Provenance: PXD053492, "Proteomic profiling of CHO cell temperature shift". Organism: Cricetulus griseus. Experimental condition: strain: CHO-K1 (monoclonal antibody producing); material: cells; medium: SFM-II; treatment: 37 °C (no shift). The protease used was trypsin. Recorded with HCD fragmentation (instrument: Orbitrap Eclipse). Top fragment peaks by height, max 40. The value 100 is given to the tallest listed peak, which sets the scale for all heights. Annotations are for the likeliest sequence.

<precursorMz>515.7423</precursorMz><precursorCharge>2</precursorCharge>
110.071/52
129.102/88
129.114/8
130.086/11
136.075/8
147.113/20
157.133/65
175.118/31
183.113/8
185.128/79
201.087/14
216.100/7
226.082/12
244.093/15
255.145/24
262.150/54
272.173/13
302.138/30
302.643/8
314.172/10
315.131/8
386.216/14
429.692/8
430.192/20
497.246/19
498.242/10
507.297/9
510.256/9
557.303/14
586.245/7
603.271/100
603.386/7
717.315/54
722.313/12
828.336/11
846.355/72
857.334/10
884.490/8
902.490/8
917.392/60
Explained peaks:
m/z 175.12: y1
m/z 262.15: y2
m/z 603.27: y5
m/z 302.14: y5 2+
m/z 717.32: y6
m/z 846.36: y7
m/z 917.39: y8
m/z 185.13: b2
m/z 314.17: b3
m/z 586.25: y5-NH3
m/z 157.13: a2
m/z 201.09: internal-AE
m/z 226.08: internal-EN-H2O
m/z 244.09: internal-EN
m/z 315.13: internal-AEN
m/z 129.11: imm. R
Candidates, best first:
  IAENPEDSR - confident, 99%
Modified residues: none; Molecular formula: C41H67N13O18; Calculated monoisotopic mass: 1029.4727 Da; Mass error: -2.6 ppm; Matched intensity: 61%; Protein's organism: Cricetulus griseus; Stretches of unproven order: P5-D7